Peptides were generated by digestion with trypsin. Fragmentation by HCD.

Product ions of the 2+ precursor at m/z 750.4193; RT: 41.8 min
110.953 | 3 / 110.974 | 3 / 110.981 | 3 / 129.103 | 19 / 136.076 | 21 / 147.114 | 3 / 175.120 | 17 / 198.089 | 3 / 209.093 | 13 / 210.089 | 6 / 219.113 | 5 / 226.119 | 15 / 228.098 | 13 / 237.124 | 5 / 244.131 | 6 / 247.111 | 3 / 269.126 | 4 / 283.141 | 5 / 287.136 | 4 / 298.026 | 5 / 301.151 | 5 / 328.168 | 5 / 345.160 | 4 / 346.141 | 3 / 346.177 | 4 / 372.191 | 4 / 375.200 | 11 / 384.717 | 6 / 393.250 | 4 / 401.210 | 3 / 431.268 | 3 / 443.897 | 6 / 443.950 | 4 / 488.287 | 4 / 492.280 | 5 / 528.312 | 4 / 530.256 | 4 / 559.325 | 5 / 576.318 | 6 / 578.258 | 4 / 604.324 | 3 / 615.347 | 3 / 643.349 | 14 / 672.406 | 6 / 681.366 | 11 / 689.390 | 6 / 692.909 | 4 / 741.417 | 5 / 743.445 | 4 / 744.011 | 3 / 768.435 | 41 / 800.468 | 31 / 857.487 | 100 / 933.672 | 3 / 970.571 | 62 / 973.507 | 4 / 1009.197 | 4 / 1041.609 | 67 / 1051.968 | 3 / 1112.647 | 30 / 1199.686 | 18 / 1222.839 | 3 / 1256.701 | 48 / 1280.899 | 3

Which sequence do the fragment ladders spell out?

The 2+ precursor at m/z 750.4193 corresponds to a neutral mass of 1498.824 Da.

y-ion ladder, read starting at the C-terminus, from H2O plus a proton (19.018):
y1 175.120: +156.102 = R
y3 375.200: +200.080 = a gap, perhaps A + E
y4 488.287: +113.087 = L/I
y5 559.325: +71.038 = A
y6 672.406: +113.081 = L/I
y7 743.445: +71.039 = A
y8 800.468: +57.023 = G
y9 857.487: +57.019 = G
y10 970.571: +113.084 = L/I
y11 1041.609: +71.038 = A
y12 1112.647: +71.038 = A
y13 1199.686: +87.039 = S
y14 1256.701: +57.015 = G
Final y -> MH+: 243.13 = a gap, perhaps D + K, or R + S

Beginning at a proton (1.007), read the b ions from the N-terminus:
b2 244.131: +243.124 = a gap, perhaps D + K, or R + S
b3 301.151: +57.020 = G
b(n) 530.256: +229.105 = a gap, perhaps Q + T
b(n) 643.349: +113.093 = L/I

Combined: [gap 243.124]GSAALGGALAL[gap 200.080]R. These steps give only the mass of each gap. Mass does not tell L from I, so L stands for either.

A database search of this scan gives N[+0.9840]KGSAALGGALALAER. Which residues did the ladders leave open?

N[+0.9840]K accounts for the 243.124 gap (calc. 243.122).
AE accounts for the 200.080 gap (calc. 200.080).
Calculated mass 1498.810 Da; observed 1498.824 Da.

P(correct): 99%
Labelled peaks: 175.120 is y1, 226.119 is b2-H2O, 244.131 is b2, 283.141 is b3-H2O, 287.136 is y2-NH3, 301.151 is b3, 375.200 is y3, 488.287 is y4, 530.256 is b6, 559.325 is y5, 615.347 is a7, 643.349 is b7, 672.406 is y6, 692.909 is y15^2+, 741.417 is precursor-H2O^2+, 743.445 is y7, 800.468 is y8, 857.487 is y9, 970.571 is y10, 1041.609 is y11, 1112.647 is y12, 1199.686 is y13, 1256.701 is y14